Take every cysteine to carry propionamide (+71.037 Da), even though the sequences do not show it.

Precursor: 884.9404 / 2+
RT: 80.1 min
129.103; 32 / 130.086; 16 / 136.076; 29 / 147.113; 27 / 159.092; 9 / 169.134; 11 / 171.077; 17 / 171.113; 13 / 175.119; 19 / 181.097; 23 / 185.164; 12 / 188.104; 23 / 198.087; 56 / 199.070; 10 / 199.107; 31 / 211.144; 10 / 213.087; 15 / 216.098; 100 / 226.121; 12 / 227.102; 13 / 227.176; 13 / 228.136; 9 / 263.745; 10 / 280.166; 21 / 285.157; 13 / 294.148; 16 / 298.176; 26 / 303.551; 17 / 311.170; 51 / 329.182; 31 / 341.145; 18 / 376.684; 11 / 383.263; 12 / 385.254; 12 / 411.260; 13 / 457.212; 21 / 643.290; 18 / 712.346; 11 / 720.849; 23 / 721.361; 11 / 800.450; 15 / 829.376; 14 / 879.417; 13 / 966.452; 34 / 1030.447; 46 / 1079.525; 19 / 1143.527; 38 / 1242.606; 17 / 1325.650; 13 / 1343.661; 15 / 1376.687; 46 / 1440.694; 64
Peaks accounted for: 147.113 -> y1 | 294.148 -> y2 | 457.212 -> y3 | 643.290 -> y4 | 829.376 -> y5 | 1030.447 -> y7 | 1143.527 -> y8 | 1242.606 -> y9 | 1343.661 -> y10 | 1440.694 -> y11 | 720.849 -> y11^2 | 216.098 -> b2 | 329.182 -> b3 | 129.103 -> y1-H2O | 130.086 -> y1-NH3 | 879.417 -> y6-CH4SO | 966.452 -> y7-CH4SO | 1079.525 -> y8-CH4SO | 1325.650 -> y10-H2O | 712.346 -> y11-NH3^2 | 198.087 -> b2-H2O | 199.070 -> b2-NH3 | 311.170 -> b3-H2O | 188.104 -> a2 | 171.113 -> int PT-CO | 181.097 -> int PT-H2O | 199.107 -> int PT | 211.144 -> int LP | 280.166 -> int PTV-H2O | 298.176 -> int PTV | 411.260 -> int LPTV | 136.076 -> imm Y | 159.092 -> imm W
Peptide candidates:
1. NTLPTVISNWWYM[+15.9949]K (99%)
Elemental formula: C83H121N19O22S
Monoisotopic mass: 1767.8654 Da
Precursor mass error: +0.5 ppm
Share of listed intensity explained: 76%
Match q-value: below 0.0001
Protein match: Flavin-containing monooxygenase 3 (FMO3, Q8HYJ9)
Protein's organism: Bos taurus
Observed mass: 1767.866 Da

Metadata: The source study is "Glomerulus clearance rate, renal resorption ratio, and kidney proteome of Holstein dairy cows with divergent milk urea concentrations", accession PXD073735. Origin (species): Bos taurus. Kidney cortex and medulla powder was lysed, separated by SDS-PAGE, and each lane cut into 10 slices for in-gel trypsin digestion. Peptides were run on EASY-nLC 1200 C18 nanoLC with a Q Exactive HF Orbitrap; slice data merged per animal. Sample conditions: strain: German Holstein; material: kidney cortex and medulla; medium: total mixed ration, 15% crude protein. The proteins underwent trypsin digestion. What were the spectra measured on? Q Exactive HF.